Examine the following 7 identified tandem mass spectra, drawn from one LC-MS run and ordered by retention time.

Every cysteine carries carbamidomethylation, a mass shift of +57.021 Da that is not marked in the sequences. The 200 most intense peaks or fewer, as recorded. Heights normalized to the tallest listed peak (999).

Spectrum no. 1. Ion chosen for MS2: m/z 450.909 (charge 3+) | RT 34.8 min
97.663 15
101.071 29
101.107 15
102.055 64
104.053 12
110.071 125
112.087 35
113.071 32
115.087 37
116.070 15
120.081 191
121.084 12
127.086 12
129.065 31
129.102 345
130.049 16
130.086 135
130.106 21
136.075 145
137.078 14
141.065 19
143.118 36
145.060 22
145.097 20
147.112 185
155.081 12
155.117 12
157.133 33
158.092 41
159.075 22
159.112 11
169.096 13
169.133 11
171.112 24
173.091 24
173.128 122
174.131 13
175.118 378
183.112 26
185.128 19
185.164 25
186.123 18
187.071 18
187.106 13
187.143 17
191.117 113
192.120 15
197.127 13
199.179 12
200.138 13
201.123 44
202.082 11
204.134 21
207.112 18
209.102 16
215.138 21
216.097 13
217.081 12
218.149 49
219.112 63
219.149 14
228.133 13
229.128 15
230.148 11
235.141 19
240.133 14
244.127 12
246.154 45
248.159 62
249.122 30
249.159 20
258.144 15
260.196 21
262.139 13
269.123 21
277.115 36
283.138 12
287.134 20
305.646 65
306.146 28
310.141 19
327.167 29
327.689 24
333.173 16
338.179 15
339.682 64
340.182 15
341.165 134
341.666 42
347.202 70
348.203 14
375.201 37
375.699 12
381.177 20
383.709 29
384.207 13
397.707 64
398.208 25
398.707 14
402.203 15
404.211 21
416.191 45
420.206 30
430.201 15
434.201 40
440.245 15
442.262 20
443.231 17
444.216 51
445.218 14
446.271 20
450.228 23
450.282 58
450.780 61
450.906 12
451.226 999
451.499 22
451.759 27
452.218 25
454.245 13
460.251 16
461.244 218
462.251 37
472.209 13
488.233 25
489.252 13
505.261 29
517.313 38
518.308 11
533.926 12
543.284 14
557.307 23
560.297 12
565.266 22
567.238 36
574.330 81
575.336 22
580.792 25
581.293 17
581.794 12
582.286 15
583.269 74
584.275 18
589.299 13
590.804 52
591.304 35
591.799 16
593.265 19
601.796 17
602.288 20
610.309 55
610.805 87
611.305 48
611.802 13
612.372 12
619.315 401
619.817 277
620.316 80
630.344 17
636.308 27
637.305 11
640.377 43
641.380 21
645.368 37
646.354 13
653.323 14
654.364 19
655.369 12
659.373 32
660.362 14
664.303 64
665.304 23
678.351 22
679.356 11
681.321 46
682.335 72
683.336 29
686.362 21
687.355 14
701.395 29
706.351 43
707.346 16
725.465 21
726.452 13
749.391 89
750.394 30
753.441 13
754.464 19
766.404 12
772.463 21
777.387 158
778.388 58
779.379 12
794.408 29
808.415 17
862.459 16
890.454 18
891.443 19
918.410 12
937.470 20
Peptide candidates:
  IGSREYALNTAR, very strong, 99%
Elemental formula: C57H95N19O19 | Explained intensity: 34% | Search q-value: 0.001
Assignments: y11^2 at 619.315, y1 at 175.118, y11^2 13C at 619.817, y4 at 461.244, b7 at 777.387, immonium Y at 136.075, a7 at 749.391, y11-17^2 at 610.805, y5 at 574.330, y11^2 13C2 at 620.316, y3 at 347.202, immonium E at 102.055, b7 13C at 778.388, y11-18^2 at 610.309, y10^2 at 590.804, y4-17 at 444.216, y11-17^2 13C at 611.305, y2 at 246.154, b6 at 706.351, y1-17 at 158.092, y4 13C at 462.251, y6 at 645.368, a2 at 143.118, y10^2 13C at 591.304, immonium R-17 at 112.087, a7 13C at 750.394, b2 at 171.112, y5-17 at 557.307, y5 13C at 575.336, a6 at 678.351, int NTA-18 at 269.123, y8 at 937.470, int NTA at 287.134, y4-18 at 443.231, int GSRE at 430.201, b3 at 258.144, y2-17 at 229.128, y10-17^2 at 582.286, b3-18 at 240.133, y4-17 13C at 445.218, b5 at 543.284, y3 13C at 348.203, immonium Y 13C at 137.078, y11-17^2 13C2 at 611.802, parent^3 at 450.906, a6 13C at 679.356, a3 at 230.148

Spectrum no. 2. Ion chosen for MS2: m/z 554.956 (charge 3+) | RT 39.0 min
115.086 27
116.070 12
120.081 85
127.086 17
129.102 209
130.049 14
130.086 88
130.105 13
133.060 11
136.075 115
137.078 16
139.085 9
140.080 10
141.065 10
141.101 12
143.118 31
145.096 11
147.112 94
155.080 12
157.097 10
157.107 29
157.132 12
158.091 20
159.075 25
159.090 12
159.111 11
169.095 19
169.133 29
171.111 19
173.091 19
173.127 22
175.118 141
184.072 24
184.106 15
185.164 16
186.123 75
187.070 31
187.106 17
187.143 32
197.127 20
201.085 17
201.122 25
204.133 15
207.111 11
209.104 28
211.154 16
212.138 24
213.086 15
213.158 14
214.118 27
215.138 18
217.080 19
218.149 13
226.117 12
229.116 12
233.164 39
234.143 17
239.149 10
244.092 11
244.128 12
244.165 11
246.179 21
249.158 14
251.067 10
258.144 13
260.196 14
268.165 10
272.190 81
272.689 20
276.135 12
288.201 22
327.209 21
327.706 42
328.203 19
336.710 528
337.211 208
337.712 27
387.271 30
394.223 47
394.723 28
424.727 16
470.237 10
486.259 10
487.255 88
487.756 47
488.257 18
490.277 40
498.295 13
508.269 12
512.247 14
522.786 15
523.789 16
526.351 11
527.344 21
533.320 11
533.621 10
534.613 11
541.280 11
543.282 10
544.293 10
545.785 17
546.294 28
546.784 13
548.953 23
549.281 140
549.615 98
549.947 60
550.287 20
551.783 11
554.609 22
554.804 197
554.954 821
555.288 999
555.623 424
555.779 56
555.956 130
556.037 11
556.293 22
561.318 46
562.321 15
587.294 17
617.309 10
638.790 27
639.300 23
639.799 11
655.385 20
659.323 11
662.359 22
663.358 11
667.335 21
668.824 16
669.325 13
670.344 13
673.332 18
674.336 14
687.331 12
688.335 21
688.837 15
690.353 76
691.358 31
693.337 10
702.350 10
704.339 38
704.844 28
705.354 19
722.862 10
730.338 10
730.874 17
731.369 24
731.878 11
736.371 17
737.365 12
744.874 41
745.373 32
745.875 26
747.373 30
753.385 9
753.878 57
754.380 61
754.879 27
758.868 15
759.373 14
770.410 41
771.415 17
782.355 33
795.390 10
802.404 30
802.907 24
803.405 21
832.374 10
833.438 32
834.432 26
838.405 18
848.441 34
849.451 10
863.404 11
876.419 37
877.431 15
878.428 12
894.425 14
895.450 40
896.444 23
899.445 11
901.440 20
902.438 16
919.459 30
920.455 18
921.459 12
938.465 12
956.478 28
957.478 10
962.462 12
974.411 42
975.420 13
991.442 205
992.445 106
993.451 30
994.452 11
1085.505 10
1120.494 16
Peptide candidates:
  RVAYAEGEDERVLR, very strong, 99%
Elemental formula: C70H115N23O24 | Explained intensity: 70% | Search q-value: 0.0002
Assignments: parent^3 13C at 555.288, parent^3 at 554.954, y5^2 at 336.710, parent^3 13C2 at 555.623, y5^2 13C at 337.211, b9 at 991.442, y1 at 175.118, parent-17^3 at 549.281, parent^3 13C3 at 555.956, immonium Y at 136.075, b9 13C at 992.445, parent-17^3 13C at 549.615, y8^2 at 487.255, b2-17^2 at 120.081, y4^2 at 272.190, b6 at 690.353, y13^2 13C at 754.380, parent-17^3 13C2 at 549.947, y13^2 at 753.878, y6^2 at 394.223, y8^2 13C at 487.756, b5 at 561.318, y5-18^2 at 327.706, b9-17 at 974.411, b13^2 at 744.874, y6-17 at 770.410, b4 at 490.277, y12^2 at 704.339, b8 at 876.419, b13^2 13C at 745.373, int VA-28 at 143.118, int EG at 187.070, b6 13C at 691.358, y3 at 387.271, b7 at 747.373, b9 13C2 at 993.451, y1-18 at 157.107, y8-17 at 956.478, y12^2 13C at 704.844, y6^2 13C at 394.723, b11^2 at 638.790, y5^2 13C2 at 337.712, y13^2 13C2 at 754.879, b13^2 13C2 at 745.875, int EG-28 at 159.075, parent-18^3 at 548.953, y2 at 288.201, a6 at 662.359, b12^2 at 688.335, b3 at 327.209, y4^2 13C at 272.689, y1-17 at 158.091, parent-17^3 13C3 at 550.287, y5-17 at 655.385, int AE-28 at 173.091, int VA at 171.111, y8^2 13C2 at 488.257, b6-17 at 673.332, b13-17^2 at 736.371, int AE at 201.085, y6-17 13C at 771.415, y10^2 at 587.294, immonium Y 13C at 137.078, int VL-28 at 185.164, y11^2 at 668.824, b10 at 1120.494, b12^2 13C at 688.837, b5 13C at 562.321, int VL at 213.158, b6-17 13C at 674.336, b9-17 13C at 975.420, y11^2 13C at 669.325, y7-17 at 899.445, y9^2 at 551.783, a6 13C at 663.358, y4-17 at 526.351, a5 at 533.320, b9 13C3 at 994.452, b5-17 at 544.293, y8-17 13C at 957.478, b7-17 at 730.338, b2-17 at 239.149, y9-17 at 1085.505

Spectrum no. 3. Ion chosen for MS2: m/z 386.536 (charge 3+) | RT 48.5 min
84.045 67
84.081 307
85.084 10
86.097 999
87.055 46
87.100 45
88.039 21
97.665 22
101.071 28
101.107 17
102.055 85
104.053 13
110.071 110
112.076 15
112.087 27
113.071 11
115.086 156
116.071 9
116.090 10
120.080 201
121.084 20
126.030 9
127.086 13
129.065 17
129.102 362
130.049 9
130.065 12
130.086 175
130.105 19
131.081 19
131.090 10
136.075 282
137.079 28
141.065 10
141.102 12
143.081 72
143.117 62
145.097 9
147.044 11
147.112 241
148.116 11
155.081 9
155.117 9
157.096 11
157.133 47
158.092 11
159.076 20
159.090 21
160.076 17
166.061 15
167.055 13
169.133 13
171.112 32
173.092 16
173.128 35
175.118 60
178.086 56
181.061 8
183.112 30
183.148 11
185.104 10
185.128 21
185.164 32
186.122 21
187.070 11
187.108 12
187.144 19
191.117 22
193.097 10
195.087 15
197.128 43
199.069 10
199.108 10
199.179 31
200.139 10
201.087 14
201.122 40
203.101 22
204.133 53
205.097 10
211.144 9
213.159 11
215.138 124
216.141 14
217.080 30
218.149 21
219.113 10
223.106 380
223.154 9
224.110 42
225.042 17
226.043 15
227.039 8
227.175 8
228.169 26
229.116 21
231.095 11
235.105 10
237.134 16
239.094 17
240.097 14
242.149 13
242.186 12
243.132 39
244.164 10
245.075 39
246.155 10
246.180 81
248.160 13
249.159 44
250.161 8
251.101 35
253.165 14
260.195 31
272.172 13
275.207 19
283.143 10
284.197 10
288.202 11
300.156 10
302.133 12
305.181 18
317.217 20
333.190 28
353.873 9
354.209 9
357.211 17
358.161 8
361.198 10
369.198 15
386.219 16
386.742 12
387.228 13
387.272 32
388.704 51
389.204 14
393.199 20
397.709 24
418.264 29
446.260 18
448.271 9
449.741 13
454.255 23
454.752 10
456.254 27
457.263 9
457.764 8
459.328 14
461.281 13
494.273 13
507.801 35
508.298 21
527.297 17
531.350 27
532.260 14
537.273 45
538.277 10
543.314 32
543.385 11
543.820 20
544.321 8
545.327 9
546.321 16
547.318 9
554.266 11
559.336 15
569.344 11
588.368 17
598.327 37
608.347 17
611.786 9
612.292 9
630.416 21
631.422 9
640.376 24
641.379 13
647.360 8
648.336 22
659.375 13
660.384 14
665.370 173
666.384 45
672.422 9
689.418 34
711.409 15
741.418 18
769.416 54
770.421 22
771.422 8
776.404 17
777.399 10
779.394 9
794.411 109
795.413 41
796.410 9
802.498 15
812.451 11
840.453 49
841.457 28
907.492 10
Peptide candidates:
  SYLEGFRTGK, very strong, 99%
Elemental formula: C52H80N14O16 | Explained intensity: 57% | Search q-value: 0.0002
Assignments: immonium L/I at 86.097, a2 at 223.106, y1-18 at 129.102, immonium K-17 at 84.081, immonium Y at 136.075, y1 at 147.112, immonium F at 120.080, y1-17 at 130.086, y6 at 665.370, int LE-28 at 215.138, y7 at 794.411, immonium E at 102.055, immonium E-18 at 84.045, y2 at 204.133, y7-18^2 at 388.704, immonium L/I 13C at 87.100, a2 13C at 224.110, y7 13C at 795.413, int LE at 243.132, b2 at 251.101, y6^2 at 333.190, immonium Y 13C at 137.079, immonium R-17 at 112.087, y7^2 at 397.709, y8^2 at 454.255, y2-18 at 186.122, immonium F 13C at 121.084, int TG at 159.076, int TG-28 at 131.081, y3 at 305.181, y7-18 at 776.404, y5 at 608.347, immonium K at 101.107, int LE-28 13C at 216.141, y7-18^2 13C at 389.204, y4 at 461.281, y2-17 at 187.108, int EG at 187.070, y1 13C at 148.116, int TG-18 at 141.065, y8^2 13C at 454.752, immonium K-17 13C at 85.084, int LEG at 300.156, y1-17 13C at 131.090, int GF at 205.097, y8 at 907.492, int GFR at 361.198, y7 13C2 at 796.410, y6-18 at 647.360

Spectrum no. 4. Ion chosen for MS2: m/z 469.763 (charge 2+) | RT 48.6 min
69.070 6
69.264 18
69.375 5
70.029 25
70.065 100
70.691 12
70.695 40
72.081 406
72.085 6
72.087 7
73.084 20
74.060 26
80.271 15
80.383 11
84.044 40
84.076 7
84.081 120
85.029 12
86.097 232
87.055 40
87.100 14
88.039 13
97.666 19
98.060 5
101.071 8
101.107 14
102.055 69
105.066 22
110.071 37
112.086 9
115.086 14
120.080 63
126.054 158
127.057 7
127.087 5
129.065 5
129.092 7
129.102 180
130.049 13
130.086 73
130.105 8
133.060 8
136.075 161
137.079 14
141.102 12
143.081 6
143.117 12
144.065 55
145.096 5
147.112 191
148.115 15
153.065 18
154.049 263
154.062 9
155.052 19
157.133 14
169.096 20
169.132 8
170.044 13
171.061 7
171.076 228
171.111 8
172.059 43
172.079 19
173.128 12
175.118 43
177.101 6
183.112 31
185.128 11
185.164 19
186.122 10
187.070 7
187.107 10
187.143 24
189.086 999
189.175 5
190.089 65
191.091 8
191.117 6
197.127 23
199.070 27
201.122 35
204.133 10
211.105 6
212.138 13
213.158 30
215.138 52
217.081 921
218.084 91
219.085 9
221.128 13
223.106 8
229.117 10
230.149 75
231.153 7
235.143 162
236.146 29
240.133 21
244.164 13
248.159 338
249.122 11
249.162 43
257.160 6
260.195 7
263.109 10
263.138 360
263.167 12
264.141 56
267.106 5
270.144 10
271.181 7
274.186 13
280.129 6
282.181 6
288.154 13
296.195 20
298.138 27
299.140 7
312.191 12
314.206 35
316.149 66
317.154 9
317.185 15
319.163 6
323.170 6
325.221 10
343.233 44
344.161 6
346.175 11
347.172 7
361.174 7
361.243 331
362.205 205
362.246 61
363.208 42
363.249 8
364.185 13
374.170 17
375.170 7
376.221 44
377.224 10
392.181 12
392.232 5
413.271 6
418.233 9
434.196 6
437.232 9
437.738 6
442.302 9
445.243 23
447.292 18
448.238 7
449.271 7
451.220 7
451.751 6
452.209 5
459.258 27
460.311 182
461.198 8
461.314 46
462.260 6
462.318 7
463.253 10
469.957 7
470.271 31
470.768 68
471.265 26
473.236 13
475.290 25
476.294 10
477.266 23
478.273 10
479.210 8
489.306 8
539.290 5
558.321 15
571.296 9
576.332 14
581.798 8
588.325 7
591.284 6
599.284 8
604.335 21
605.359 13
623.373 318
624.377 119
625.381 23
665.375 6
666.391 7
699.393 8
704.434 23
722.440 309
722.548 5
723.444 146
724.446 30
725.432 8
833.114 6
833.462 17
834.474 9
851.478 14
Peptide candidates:
  SEVYVLTK, very strong, 99%
Elemental formula: C43H71N9O14 | Explained intensity: 76% | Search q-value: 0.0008
Assignments: a2 at 189.086, b2 at 217.081, immonium V at 72.081, int VY at 263.138, y2 at 248.159, y3 at 361.243, y5 at 623.373, y6 at 722.440, immonium L/I at 86.097, int VYV at 362.205, y1 at 147.112, y4 at 460.311, y1-18 at 129.102, int VY-28 at 235.143, immonium Y at 136.075, y6 13C at 723.444, immonium K-17 at 84.081, y5 13C at 624.377, b2 13C at 218.084, y2-18 at 230.149, y1-17 at 130.086, immonium E at 102.055, b3 at 316.149, a2 13C at 190.089, y3 13C at 362.246, int VY 13C at 264.141, int LT at 215.138, y4 13C at 461.314, int YVL at 376.221, y3-18 at 343.233, y2 13C at 249.162, int VYV 13C at 363.208, immonium E-18 at 84.044, int EV-28 at 201.122, int VLT at 314.206, y6 13C2 at 724.446, int VL at 213.158, int VY-28 13C at 236.146, b2-18 at 199.070, b3-18 at 298.138, immonium T at 74.060, int VYVL at 475.290, int LT-28 at 187.143, y5 13C2 at 625.381, y6-18 at 704.434, int LT-18 at 197.127, int YVLT at 477.266, int VLT-18 at 296.195, immonium V 13C at 73.084, int VL-28 at 185.164, int EVY-18 at 374.170, y1 13C at 148.115, immonium Y 13C at 137.079, y7 at 851.478, immonium K at 101.107, immonium L/I 13C at 87.100, a3 at 288.154, y5-18 at 605.359, y5^2 at 312.191, int EVY at 392.181, int VYVL 13C at 476.294, int YVL 13C at 377.224, int YVLT 13C at 478.273, int EV at 229.117, b2 13C2 at 219.085, y4-18 at 442.302, b3 13C at 317.154, y1-18 13C at 130.105, b4-18 at 461.198, b4 at 479.210, y3 13C2 at 363.249, a2 13C2 at 191.091, a4 at 451.220, y2-18 13C at 231.153, b3-18 13C at 299.140, int EVY-18 13C at 375.170, y4 13C2 at 462.318, int EV-18 at 211.105

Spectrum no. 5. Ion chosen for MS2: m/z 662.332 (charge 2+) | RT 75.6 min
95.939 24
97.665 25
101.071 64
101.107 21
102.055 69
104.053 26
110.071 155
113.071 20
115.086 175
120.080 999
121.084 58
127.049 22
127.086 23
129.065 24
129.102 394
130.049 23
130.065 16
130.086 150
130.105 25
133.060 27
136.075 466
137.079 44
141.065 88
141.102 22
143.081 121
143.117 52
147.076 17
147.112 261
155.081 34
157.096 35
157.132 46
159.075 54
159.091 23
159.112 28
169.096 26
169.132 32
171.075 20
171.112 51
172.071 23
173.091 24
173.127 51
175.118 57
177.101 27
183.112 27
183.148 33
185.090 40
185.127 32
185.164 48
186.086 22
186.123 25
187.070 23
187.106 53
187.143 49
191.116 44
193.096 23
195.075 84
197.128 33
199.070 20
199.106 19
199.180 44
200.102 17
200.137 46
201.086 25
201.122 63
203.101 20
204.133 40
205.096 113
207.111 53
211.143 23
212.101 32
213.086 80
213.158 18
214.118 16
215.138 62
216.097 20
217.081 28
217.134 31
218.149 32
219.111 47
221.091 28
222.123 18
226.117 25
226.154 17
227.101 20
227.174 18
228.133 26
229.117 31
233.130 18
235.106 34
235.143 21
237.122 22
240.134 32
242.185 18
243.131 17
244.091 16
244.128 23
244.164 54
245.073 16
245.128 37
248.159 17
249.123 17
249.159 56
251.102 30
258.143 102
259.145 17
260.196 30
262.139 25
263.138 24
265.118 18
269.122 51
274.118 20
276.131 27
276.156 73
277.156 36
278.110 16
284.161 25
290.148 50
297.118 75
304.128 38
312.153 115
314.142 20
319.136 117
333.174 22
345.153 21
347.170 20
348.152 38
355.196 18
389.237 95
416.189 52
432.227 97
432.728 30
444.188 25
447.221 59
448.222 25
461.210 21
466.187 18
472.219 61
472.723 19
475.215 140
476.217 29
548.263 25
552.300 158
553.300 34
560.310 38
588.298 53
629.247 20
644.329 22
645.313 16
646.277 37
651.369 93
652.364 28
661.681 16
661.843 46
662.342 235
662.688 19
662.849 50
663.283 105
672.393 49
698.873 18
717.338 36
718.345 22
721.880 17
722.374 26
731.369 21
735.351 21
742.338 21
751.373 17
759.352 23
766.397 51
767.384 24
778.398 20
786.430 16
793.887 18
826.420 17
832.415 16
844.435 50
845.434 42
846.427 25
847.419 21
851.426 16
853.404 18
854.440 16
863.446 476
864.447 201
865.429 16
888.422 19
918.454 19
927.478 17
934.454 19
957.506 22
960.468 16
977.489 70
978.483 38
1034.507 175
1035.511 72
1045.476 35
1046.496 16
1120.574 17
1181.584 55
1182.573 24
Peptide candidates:
  AAFGNPDVYIEK, very strong, 99%
Elemental formula: C61H90N14O19 | Explained intensity: 56% | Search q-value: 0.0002
Assignments: immonium F at 120.080, y7 at 863.446, immonium Y at 136.075, y1-18 at 129.102, y1 at 147.112, y7 13C at 864.447, y9 at 1034.507, a2 at 115.086, y4 at 552.300, y1-17 at 130.086, int PDVY at 475.215, b2 at 143.081, int FGN at 319.136, int PDV at 312.153, int FG at 205.096, y2-18 at 258.143, y7^2 at 432.227, y3 at 389.237, y5 at 651.369, int PD at 213.086, y2 at 276.156, y9 13C at 1035.511, y8 at 977.489, immonium E at 102.055, int IE-28 at 215.138, immonium F 13C at 121.084, y10 at 1181.584, int PDVYI at 588.298, int FGNP at 416.189, int GNP at 269.122, y6 at 766.397, b3 at 290.148, int AF at 219.111, int AF-28 at 191.116, immonium Y 13C at 137.079, int PD-28 at 185.090, int PDVYIE at 717.338, y4 13C at 553.300, int NP at 212.101, y7^2 13C at 432.728, int PDVY 13C at 476.217, int FG-28 at 177.101, int AFG at 276.131, y7-17 at 846.427, b5-17 at 444.188, int VY at 263.138, int GN at 172.071, int PDVYIE 13C at 718.345, immonium K at 101.107, int VY-28 at 235.143, b5 at 461.210, b4 at 347.170, int IE at 243.131, y2-18 13C at 259.145, y8-17 at 960.468

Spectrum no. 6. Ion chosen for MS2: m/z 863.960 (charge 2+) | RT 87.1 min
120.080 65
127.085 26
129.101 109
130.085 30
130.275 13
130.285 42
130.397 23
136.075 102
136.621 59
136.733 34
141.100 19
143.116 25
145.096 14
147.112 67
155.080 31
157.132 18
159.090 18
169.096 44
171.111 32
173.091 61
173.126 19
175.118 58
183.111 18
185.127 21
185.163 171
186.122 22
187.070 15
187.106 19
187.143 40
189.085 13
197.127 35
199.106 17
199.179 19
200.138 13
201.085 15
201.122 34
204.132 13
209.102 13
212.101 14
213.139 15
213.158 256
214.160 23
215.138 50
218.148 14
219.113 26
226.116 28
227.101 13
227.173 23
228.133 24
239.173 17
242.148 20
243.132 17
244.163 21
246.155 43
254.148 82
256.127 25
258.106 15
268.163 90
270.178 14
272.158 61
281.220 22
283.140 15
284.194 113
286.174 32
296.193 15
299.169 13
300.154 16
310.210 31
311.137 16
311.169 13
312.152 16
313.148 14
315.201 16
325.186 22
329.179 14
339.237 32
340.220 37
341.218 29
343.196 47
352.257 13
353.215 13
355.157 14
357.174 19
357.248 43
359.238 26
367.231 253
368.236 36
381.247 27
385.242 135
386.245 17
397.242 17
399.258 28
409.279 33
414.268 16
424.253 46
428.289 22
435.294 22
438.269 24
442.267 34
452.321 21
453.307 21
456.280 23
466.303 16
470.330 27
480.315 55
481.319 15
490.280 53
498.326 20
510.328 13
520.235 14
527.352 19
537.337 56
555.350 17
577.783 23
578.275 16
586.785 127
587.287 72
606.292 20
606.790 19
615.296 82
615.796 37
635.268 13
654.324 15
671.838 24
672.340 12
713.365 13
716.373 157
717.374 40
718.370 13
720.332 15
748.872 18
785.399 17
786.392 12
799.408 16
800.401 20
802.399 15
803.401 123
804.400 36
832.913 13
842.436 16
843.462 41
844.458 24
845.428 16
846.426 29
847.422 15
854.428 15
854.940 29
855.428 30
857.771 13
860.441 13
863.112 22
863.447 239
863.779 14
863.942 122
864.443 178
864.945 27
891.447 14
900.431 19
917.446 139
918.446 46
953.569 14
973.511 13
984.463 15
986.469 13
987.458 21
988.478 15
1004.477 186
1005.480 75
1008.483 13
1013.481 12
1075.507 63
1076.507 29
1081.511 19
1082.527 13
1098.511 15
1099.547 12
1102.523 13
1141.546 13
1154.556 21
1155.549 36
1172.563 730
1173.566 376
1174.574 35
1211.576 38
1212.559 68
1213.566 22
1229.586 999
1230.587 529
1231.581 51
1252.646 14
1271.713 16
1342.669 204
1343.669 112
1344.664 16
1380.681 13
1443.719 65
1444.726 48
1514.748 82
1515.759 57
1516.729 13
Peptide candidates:
  IVATLGPASNSPEMLAR, very strong, 99%
Elemental formula: C74H127N21O24S | Explained intensity: 71% | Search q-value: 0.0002
Assignments: y12 at 1229.586, y11 at 1172.563, y12 13C at 1230.587, y11 13C at 1173.566, b2 at 213.158, b4-18 at 367.231, y13 at 1342.669, y9 at 1004.477, a2 at 185.163, y6 at 716.373, y8 at 917.446, b4 at 385.242, y11^2 at 586.785, y7 at 803.401, b3 at 284.194, y13 13C at 1343.669, int LGP at 268.163, y15 at 1514.748, y12^2 at 615.296, int VAT-18 at 254.148, y9 13C at 1005.480, y11^2 13C at 587.287, y12-17 at 1212.559, y14 at 1443.719, y10 at 1075.507, int VAT at 272.158, int AT at 173.091, y1 at 175.118, y15 13C at 1515.759, b6-18 at 537.337, b5-18 at 480.315, y4 at 490.280, y12 13C2 at 1231.581, int TL at 215.138, y14 13C at 1444.726, int ATLG at 343.196, y8 13C at 918.446, int PA at 169.096, a4 at 357.248, y2 at 246.155, int TL-28 at 187.143, y6 13C at 717.374, y12-18 at 1211.576, y12^2 13C at 615.796, y7 13C at 804.400, b4-18 13C at 368.236, y11-17 at 1155.549, int TL-18 at 197.127, y11 13C2 at 1174.574, int VA at 171.111, int ATL at 286.174, int GP at 155.080, y10 13C at 1076.507, int GPA at 226.116, a5 at 470.330, int GP-28 at 127.085, y3 at 359.238, int VA-28 at 143.116, int PAS at 256.127, y13^2 at 671.838, b2 13C at 214.160, y11-18^2 at 577.783, y12-17 13C at 1213.566, y11-18 at 1154.556, int LA at 185.127, y9-17 at 987.458, y12-18^2 at 606.292, b5 at 498.326, int PA-28 at 141.100, a6 at 527.352, y12-18^2 13C at 606.790, y15-18^2 at 748.872, int LA-28 at 157.132, y7-18 at 785.399, b4 13C at 386.245, b6 at 555.350, int PE-28 at 199.106, y11-17^2 at 578.275, y13 13C2 at 1344.664, b5-18 13C at 481.319, int AT-28 at 145.096, int GPAS at 313.148, y9-18 at 986.469, int PE at 227.101, y13^2 13C at 672.340

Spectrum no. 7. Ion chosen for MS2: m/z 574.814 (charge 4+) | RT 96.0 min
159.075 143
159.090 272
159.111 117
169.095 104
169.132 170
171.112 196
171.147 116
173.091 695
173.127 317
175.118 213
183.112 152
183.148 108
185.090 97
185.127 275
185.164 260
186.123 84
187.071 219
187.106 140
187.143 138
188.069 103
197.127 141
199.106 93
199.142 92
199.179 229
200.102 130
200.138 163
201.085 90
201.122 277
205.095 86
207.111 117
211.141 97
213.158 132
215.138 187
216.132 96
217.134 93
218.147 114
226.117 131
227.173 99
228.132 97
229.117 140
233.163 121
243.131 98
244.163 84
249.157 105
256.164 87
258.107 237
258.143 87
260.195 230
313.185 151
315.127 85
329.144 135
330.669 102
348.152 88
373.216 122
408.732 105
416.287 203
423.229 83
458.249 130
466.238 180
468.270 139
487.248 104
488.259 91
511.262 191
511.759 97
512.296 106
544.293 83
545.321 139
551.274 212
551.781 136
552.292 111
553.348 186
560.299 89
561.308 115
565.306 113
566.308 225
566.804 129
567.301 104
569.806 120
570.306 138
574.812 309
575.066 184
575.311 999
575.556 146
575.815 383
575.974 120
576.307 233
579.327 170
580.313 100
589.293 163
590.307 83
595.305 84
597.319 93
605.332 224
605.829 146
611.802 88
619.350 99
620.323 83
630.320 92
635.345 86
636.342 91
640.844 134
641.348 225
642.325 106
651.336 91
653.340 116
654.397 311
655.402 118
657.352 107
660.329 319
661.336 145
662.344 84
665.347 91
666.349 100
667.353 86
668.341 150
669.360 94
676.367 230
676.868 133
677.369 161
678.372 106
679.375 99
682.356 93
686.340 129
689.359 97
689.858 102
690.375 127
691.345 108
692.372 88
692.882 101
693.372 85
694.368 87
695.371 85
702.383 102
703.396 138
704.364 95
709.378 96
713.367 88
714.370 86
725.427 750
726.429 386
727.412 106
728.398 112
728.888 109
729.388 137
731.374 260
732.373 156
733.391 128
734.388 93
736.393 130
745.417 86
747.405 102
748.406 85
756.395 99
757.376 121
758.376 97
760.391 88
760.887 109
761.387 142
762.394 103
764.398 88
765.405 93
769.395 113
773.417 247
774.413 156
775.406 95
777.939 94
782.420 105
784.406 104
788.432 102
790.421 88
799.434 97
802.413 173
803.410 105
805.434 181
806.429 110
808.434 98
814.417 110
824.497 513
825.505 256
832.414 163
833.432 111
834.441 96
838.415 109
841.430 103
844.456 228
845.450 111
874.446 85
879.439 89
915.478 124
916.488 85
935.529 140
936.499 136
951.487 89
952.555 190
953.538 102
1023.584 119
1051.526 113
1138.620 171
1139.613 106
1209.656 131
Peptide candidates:
  TAPSKFEALAAADAQVATHGVLK, very strong, 99%
Elemental formula: C102H166N28O32 | Explained intensity: 30% | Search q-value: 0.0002
Assignments: y7 at 725.427, b2 at 173.091, y8 at 824.497, y7 13C at 726.429, int PSKFEA at 660.329, y6 at 654.397, parent^4 at 574.812, y8 13C at 825.505, int AAD at 258.107, y2 at 260.195, y14^2 at 676.367, y12^2 at 605.332, y4 at 416.287, y9 at 952.555, y5 at 553.348, parent^4 13C at 575.066, y11 at 1138.620, int PSKFE at 589.293, b8 at 832.414, y14^2 13C2 at 677.369, int PSK at 313.185, y12^2 13C at 605.829, int PSKFEA 13C at 661.336, b7 at 761.387, y9-17 at 935.529, y9-17^2 at 468.270, parent-18^4 at 570.306, int AAAD at 329.144, y13^2 at 640.844, y14^2 13C at 676.868, y12 at 1209.656, y11^2 at 569.806, y10 at 1023.584, y6 13C at 655.402, y11-17^2 at 561.308, b8-18 at 814.417, y10^2 at 512.296, y11 13C at 1139.613, b7 13C at 762.394, int FEA at 348.152, int ALA at 256.164, int DAQ at 315.127, int PSKFEA 13C2 at 662.344, b11^2 at 544.293

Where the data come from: The protease here was trypsin. Fragmentation by HCD; spectra measured on Q Exactive Plus.